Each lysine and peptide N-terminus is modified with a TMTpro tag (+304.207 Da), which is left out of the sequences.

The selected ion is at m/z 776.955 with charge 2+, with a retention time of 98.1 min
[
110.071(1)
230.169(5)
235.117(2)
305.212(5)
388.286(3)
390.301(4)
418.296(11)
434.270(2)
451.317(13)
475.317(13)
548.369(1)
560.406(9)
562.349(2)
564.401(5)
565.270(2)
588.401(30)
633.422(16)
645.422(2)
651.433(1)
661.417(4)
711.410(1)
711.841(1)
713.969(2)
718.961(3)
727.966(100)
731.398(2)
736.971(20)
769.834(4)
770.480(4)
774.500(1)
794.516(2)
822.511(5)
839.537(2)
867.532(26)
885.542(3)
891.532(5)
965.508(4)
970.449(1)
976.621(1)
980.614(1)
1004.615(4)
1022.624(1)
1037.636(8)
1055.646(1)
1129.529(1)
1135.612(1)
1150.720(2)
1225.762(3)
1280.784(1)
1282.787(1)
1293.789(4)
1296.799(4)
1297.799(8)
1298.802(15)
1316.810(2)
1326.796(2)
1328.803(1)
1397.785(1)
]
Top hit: IGLPHS[Phospho]IK, high
Formula: C56[13C]14H120N13[15N]4O19P; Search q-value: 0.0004; Precursor neutral mass: 1551.895 Da; Order not shown by the fragments: P4-H5
Fragment ions: 727.97 -> precursor-H3PO4(2+); 588.40 -> b3; 867.53 -> y5-H3PO4; 633.42 -> y3-H3PO4; 451.32 -> y1; 475.32 -> b2; 418.30 -> b1; 560.41 -> a3; 1037.64 -> y7-H3PO4; 891.53 -> b6-H3PO4; 564.40 -> y2; 305.21 -> intact tag; 822.51 -> b5; 1004.62 -> b7-H3PO4; 770.48 -> y4-H3PO4; 390.30 -> a1; 965.51 -> y5; 434.27 -> y5-H3PO4(2+); 235.12 -> internal-PH; 731.40 -> y3; 794.52 -> a5; 980.61 -> y6-H3PO4; 110.07 -> imm H; 1135.61 -> y7

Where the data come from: TMT-labelled peptides enriched for phosphopeptides (pS/pT/pY), fractionated, analysed by LC-MS with a 180 min gradient. The enzyme used for digestion was trypsin. These are HCD spectra.